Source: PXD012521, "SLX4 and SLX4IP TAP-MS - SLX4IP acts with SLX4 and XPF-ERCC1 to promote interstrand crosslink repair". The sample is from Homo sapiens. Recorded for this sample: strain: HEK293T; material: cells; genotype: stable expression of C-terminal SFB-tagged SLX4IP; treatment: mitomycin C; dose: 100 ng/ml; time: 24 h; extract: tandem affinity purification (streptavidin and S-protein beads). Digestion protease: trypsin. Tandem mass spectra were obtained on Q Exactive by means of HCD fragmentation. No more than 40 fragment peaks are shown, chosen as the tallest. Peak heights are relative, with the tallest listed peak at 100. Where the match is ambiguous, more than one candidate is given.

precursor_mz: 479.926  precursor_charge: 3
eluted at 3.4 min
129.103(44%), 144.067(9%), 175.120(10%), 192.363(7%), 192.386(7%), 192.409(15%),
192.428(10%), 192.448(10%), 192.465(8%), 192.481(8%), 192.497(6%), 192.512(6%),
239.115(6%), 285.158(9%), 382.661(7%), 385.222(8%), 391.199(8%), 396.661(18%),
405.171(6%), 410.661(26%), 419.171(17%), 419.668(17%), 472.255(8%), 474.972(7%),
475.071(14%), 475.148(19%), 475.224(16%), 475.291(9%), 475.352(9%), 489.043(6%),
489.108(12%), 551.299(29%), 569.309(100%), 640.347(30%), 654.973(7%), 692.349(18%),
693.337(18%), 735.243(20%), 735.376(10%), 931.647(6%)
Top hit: QKVEQNAAPSHTK (strong, 90%)
Modifications: none; Molecular formula: C60H100N20O21; Calculated monoisotopic mass: 1436.7372 Da; Explained intensity: 39%; Bonds covered: 4 of 12; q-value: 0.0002; Source protein: Small ribosomal subunit protein uS11m (MRPS11, P82912); Observed mass: 1436.756 Da; Residues the ladder does not order: Q1-A7, H11-K13
Assignments: 129.103 is y1-H2O | 285.158 is y5^2 | 385.222 is y3 | 391.199 is b7-NH3^2 | 472.255 is y4 | 551.299 is y5-H2O | 569.309 is y5 | 640.347 is y6